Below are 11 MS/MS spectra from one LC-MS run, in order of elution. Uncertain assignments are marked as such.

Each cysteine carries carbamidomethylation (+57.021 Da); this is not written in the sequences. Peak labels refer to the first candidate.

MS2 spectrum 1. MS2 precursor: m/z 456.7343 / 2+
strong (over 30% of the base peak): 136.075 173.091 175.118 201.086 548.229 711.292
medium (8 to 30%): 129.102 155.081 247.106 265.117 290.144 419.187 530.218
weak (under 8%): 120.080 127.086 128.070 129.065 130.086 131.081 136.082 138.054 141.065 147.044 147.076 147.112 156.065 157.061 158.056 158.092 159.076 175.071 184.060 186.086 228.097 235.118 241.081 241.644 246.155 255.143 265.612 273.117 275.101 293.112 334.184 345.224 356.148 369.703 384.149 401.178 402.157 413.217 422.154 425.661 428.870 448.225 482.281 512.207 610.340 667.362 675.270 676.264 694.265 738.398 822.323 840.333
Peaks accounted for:
y1 +R 175.118
y2 +A 246.155
y3 +V 345.224
y4 +H 482.281
y4++ 241.644
y5 +Q 610.340
y6 +G 667.362
y6++ 334.184
y7 +A 738.398
y7++ 369.703
y8++ +S 413.217
b2 +SS 175.071
y1-NH3 158.092
b2-H2O 157.061
b3-H2O 228.097
a2 147.076
precursor-NH3++ 448.225
Ranked matches: {"SSAGQHVAR": 0.99}
Modified residues: none
Precursor error: -3.6 ppm
Share of listed intensity explained: 16%
Observed mass: 911.454 Da
Termini: one end was not made by the enzyme

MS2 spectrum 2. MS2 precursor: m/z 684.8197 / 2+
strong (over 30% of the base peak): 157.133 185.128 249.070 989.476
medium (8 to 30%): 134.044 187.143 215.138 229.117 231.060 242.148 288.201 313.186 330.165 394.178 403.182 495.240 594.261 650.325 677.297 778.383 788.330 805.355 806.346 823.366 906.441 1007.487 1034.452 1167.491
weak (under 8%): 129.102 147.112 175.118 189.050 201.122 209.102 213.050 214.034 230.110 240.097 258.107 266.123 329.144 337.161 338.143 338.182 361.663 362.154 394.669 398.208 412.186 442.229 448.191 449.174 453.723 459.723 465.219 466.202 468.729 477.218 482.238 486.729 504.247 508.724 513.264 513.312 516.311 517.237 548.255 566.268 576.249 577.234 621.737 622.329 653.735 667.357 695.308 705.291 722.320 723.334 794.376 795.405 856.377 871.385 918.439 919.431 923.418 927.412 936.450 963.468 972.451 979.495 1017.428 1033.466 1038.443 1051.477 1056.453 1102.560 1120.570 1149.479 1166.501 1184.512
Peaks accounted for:
y1 +D 134.044
y2 +D 249.070
y3 +L 362.154
y7 856.377
y8 +A 927.412
y9 +E 1056.453
y10 +Q 1184.512
b2 +AL 185.128
b3 +Q 313.186
b4 +E 442.229
b5 +A 513.264
b6 +H 650.325
b7 +Q 778.383
b8 +Q 906.441
b8++ 453.723
b9 +T 1007.487
b9++ 504.247
b10 +L 1120.570
y2-H2O 231.060
y9-H2O 1038.443
y10-H2O 1166.501
y10-NH3 1167.491
b9-H2O 989.476
b9-H2O++ 495.240
b10-H2O 1102.560
a2 157.133
a6 622.329
a9 979.495
int TL-CO 187.143
int LD-CO 201.122
int AH 209.102
int TL 215.138
int LD 229.117
int QT 230.110
int QE-H2O 240.097
int LQ 242.148
int QE 258.107
int HQ 266.123
int QEA 329.144
int TLD 330.165
int AHQ 337.161
int EAH 338.143
int AHQQ 465.219
int QEAH 466.202
Ranked matches: {"ALQEAHQQTLDD": 0.99}
Modified residues: none
Precursor error: -5.0 ppm
Share of listed intensity explained: 64%
Observed mass: 1367.625 Da
Termini: one end was not made by the enzyme

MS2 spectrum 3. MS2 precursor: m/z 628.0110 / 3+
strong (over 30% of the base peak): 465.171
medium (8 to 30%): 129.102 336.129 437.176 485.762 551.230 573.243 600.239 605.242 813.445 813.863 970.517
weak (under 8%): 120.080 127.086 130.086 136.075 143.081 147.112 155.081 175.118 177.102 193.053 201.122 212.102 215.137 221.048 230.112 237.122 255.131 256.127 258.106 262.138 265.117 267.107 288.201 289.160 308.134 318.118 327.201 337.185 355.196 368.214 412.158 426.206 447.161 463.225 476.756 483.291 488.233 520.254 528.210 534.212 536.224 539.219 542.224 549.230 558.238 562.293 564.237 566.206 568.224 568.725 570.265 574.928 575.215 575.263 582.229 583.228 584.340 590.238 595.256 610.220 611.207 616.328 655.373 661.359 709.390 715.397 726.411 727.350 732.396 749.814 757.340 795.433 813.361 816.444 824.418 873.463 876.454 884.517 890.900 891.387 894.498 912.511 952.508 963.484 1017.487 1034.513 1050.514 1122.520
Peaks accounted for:
y1 +K 147.112
y2 +D 262.138
y4 +PE 488.233
y5 +K 616.328
y6 +V 715.397
y7 +T 816.444
y8 +G 873.463
y9 +P 970.517
y9++ 485.762
b6 584.340
b7 +A 655.373
b8 +A 726.411
b9 +S 813.445
b10 +V 912.511
y1-H2O 129.102
y1-NH3 130.086
y9-H2O 952.508
y9-H2O++ 476.756
b8-NH3 709.390
b8-NH3++ 355.196
b9-H2O 795.433
b10-H2O 894.498
a10 884.517
int AAS-H2O 212.102
int AAS 230.112
int PGT 256.127
int GEA 258.106
int VGLG 327.201
int PGTVK 483.291
Ranked matches: {"KVGLGEAASVPGTVKPEDK": 0.99}
Modified residues: none
Precursor error: -5.1 ppm
Share of listed intensity explained: 27%
Observed mass: 1881.011 Da
Termini: one end was not made by the enzyme

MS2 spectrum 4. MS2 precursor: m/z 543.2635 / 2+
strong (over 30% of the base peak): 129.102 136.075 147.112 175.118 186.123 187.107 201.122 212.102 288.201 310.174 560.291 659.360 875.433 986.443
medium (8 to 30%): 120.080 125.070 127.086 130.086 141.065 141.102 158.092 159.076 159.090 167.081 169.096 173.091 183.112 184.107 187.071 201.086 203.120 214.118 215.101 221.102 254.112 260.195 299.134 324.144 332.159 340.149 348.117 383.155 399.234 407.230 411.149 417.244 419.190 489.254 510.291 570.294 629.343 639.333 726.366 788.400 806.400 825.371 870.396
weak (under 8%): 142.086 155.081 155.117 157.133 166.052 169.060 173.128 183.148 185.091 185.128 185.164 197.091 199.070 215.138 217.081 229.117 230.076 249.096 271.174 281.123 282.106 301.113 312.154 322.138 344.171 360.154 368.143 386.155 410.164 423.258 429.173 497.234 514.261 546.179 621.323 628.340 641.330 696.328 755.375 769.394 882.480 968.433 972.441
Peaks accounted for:
y1 +K 147.112
y2 +Y 310.174
y3 +L 423.258
y4 +S 510.291
y5 +E 639.333
y6 +S 726.366
y8 +N(-nh3)Y 986.443
b2 +VN(-nh3) 197.091
b3 +Y 360.154
y1-H2O 129.102
y1-NH3 130.086
y5-H2O 621.323
y8-H2O 968.433
b4-H2O 429.173
a2 169.096
a3 332.159
immonium Y 136.075
Ranked matches: {"VN(-nh3)YSESLYK": 0.35}
Observed mass: 1084.512 Da

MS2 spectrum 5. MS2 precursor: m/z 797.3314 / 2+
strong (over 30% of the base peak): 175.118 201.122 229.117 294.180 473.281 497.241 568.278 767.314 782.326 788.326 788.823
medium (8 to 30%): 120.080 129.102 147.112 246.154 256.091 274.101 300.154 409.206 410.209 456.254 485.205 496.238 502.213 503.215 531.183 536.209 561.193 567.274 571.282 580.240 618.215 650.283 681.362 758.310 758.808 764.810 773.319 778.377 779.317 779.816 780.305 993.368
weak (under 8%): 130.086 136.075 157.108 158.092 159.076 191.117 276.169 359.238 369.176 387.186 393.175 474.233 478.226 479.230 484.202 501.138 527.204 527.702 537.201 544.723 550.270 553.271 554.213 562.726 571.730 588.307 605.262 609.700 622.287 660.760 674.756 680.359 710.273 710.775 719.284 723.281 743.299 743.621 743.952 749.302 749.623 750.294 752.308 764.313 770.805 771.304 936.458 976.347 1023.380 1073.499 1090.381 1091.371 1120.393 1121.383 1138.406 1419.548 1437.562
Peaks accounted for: no assignments
Ranked matches: unknown
Observed mass: 1592.648 Da

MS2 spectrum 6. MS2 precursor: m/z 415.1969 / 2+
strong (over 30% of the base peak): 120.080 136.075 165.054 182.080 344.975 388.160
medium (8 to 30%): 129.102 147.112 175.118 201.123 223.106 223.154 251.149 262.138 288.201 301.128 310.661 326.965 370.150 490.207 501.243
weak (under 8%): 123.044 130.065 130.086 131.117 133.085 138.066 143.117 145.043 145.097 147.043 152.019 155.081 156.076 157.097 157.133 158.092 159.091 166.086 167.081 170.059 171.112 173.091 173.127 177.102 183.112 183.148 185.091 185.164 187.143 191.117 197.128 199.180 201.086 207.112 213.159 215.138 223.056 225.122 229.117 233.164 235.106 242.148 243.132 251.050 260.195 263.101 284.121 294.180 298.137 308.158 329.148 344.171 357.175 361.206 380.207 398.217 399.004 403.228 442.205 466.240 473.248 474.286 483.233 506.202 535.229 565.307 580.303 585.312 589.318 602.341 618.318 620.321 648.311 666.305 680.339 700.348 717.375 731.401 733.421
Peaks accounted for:
y1 +Y 182.080
b2 +GL 171.112
b4 +GC 388.160
b5 +F 535.229
b6 +L 648.311
b4-H2O 370.150
a2 143.117
a6 620.321
immonium F 120.080
immonium Y 136.075
Ranked matches: {"GLGCFLY": 0.75}
Observed mass: 828.379 Da

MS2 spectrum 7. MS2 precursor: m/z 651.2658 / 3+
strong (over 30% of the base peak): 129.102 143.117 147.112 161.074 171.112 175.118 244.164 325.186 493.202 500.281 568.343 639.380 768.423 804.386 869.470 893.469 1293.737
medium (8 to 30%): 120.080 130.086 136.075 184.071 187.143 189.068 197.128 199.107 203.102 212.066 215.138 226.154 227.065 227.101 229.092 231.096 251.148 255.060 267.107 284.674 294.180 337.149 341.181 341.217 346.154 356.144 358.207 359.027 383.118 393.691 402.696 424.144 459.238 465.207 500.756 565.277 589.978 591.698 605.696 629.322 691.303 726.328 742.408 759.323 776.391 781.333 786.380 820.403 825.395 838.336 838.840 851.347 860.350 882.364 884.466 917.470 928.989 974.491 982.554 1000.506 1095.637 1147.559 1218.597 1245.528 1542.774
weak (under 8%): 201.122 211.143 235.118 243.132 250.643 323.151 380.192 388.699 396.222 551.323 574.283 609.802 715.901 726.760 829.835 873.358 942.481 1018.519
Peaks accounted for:
y1 +R 175.118
y4 +PVE 500.281
y4++ 250.643
y5 +E 629.322
y6 +I 742.408
y8 +AE 942.481
y13++ 781.333
y14++ +D 838.840
y15++ +S 882.364
b2 +GM 189.068
y14-H2O++ 829.835
y15-H2O++ 873.358
a2 161.074
immonium Y 136.075
Ranked matches: {"GMSDYSETTAEIEPVER with a calcium ion in place of two protons (+37.947 Da); the site is not settled": 0.75}
Observed mass: 1950.776 Da

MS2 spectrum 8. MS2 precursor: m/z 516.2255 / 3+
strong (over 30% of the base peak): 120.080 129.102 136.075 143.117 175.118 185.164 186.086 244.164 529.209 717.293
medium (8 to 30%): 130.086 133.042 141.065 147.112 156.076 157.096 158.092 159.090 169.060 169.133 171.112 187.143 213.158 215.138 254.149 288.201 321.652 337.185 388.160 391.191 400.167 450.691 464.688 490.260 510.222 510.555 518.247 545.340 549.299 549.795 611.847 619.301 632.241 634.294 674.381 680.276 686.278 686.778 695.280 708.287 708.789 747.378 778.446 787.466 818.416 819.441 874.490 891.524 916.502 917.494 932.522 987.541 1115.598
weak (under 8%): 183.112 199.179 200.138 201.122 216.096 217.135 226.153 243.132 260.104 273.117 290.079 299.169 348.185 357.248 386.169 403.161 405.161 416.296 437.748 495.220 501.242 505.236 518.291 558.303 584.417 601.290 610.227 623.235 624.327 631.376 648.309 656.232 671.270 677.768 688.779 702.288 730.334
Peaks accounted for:
y1 +R 175.118
y3 +TD 391.191
y4 +V 490.260
y5 +E 619.301
y10++ 632.241
y11++ +I 688.779
y12++ +G 717.293
b2 +IG 171.112
b5 +IFS 518.291
y1-NH3 158.092
y2-NH3 273.117
y5-H2O 601.290
y6-H2O 730.334
y10-H2O++ 623.235
y11-NH3++ 680.276
y12-H2O++ 708.287
a2 143.117
precursor-H2O+++ 510.222
precursor-NH3+++ 510.555
immonium F 120.080
y12-H2O++ iso1 708.789
Ranked matches: {"IGIFSENEEVTDR plus a calcium ion in place of two protons (+37.947 Da), site not determined": 0.90}
Observed mass: 1545.655 Da

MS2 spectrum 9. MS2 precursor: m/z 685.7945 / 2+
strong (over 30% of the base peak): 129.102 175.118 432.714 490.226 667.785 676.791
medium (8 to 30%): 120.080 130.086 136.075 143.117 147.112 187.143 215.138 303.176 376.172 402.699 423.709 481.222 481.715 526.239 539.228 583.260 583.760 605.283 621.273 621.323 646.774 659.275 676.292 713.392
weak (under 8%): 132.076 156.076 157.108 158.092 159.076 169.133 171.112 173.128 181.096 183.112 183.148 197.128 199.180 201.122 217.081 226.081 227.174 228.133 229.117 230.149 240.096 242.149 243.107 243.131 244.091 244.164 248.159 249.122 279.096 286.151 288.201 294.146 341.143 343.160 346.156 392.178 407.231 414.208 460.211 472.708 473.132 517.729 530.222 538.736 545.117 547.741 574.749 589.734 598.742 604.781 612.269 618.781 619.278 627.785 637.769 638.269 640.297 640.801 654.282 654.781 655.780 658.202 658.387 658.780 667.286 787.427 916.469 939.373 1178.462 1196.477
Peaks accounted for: no assignments
Ranked matches: no peptide assigned
Observed mass: 1369.574 Da

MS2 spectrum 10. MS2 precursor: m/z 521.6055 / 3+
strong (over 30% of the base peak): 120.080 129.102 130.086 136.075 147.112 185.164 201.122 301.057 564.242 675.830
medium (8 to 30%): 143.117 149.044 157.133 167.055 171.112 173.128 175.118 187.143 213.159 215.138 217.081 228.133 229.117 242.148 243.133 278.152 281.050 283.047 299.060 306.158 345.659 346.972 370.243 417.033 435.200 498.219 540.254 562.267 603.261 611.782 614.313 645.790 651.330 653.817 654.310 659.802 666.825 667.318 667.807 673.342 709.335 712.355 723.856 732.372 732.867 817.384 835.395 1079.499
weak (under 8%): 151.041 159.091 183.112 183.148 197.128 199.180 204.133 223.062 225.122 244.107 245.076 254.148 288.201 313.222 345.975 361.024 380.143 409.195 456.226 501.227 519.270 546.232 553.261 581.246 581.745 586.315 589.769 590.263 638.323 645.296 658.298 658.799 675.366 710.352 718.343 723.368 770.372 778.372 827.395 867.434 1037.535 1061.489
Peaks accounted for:
y1 +K 147.112
y2 +G 204.133
y6 675.366
y10++ 562.267
y13++ +GGL 675.830
y14++ +L 732.372
b2 +VL 213.159
y1-H2O 129.102
y1-NH3 130.086
y10-H2O++ 553.261
y13-H2O++ 666.825
y13-NH3++ 667.318
y14-H2O++ 723.368
y14-NH3++ 723.856
a2 185.164
int LGG 228.133
y14++ iso1 732.867
Ranked matches: {"VLGGLPDVVTIQEGK, carrying a calcium ion in place of two protons (+37.947 Da) at an undetermined site": 0.40}
Observed mass: 1561.795 Da

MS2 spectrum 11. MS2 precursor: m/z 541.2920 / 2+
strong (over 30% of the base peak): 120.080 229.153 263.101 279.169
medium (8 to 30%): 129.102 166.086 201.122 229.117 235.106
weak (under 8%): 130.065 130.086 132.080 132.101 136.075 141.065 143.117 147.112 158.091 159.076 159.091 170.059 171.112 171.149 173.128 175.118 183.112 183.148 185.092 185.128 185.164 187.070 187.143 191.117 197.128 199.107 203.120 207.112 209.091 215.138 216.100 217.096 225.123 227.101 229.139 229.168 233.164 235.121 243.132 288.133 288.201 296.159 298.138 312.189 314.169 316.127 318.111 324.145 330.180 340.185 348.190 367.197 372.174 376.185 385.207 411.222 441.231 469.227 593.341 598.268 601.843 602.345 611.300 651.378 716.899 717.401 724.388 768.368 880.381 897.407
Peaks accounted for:
y1 +L 132.101
y2 +P 229.153
b2 +EI 243.132
b3 +A 314.169
b4 +A 385.207
b6 +PE 611.300
b7 +L 724.388
y3-H2O 340.185
b2-H2O 225.123
b3-H2O 296.159
b4-H2O 367.197
a2 215.138
Ranked matches: {"EIAAPELEPL": 0.99}
Modified residues: none
Precursor error: -0.8 ppm
Share of listed intensity explained: 15%
Observed mass: 1080.569 Da
Termini: one end was not made by the enzyme

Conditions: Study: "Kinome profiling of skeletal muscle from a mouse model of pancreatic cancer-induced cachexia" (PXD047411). Organism: Mus musculus. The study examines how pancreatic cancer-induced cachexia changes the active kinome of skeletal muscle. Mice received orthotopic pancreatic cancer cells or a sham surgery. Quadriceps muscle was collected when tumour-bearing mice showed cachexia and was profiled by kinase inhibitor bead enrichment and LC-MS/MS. Enzyme: trypsin. MS/MS on Q Exactive HF, fragmentation by HCD.